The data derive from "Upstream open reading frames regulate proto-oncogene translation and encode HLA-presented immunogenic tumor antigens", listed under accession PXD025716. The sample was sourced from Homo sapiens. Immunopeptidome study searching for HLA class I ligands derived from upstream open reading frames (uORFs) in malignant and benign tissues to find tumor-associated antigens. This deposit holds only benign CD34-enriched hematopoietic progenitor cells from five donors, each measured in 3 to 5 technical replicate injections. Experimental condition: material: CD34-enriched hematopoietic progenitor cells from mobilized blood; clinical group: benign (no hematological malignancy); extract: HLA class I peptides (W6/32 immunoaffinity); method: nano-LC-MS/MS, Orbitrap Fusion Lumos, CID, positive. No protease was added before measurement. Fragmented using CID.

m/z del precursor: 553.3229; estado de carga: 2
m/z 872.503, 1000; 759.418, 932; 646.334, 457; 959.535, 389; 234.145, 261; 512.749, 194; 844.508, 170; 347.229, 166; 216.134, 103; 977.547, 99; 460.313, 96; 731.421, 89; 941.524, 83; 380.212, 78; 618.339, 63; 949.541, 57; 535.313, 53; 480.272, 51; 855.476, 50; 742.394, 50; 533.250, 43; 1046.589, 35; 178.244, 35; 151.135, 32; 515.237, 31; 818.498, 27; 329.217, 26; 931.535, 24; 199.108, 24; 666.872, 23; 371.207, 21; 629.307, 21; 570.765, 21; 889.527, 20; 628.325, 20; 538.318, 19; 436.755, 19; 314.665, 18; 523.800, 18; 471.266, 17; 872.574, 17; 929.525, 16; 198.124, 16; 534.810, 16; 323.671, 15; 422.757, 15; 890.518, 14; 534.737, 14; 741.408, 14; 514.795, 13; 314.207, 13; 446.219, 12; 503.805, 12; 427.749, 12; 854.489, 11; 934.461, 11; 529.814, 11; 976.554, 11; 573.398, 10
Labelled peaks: y2 +SK = 234.145, y3 +L = 347.229, y4 +L = 460.313, y5 +I = 573.398, y8 +SAS = 818.498, y9 +M = 949.541, b4 = 446.219, b5 +S = 533.250, b6 +I = 646.334, b6²⁺ = 323.671, b7 +L = 759.418, b7²⁺ = 380.212, b8 +L = 872.503, b8²⁺ = 436.755, b9 +S = 959.535, b9²⁺ = 480.272, y2-H2O = 216.134, y3-H2O = 329.217, y9-H2O = 931.535, b5-H2O = 515.237, b6-H2O = 628.325, b6-NH3 = 629.307, b6-H2O²⁺ = 314.665, b7-H2O = 741.408, b7-NH3 = 742.394, b7-H2O²⁺ = 371.207, b8-H2O = 854.489, b8-NH3 = 855.476, b8-H2O²⁺ = 427.749, b9-H2O = 941.524, b9-H2O²⁺ = 471.266, a6 = 618.339, a7 = 731.421, a8 = 844.508, internal SIL = 314.207
Best candidate: RMSASILLSK
Posterior probability: 0.99
Modifications: none | Molecular formula: C47H88N14O14S | Theoretical neutral mass: 1104.6325 Da | Matched intensity: 86% | Bonds covered: 8 of 9 | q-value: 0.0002 | Protein: Protein unc-45 homolog A (UNC45A, Q9H3U1) | Protein positions: 368-377 | Organism: Homo sapiens | Observed mass: 1104.631 Da | Residues the ladder does not order: S3-A4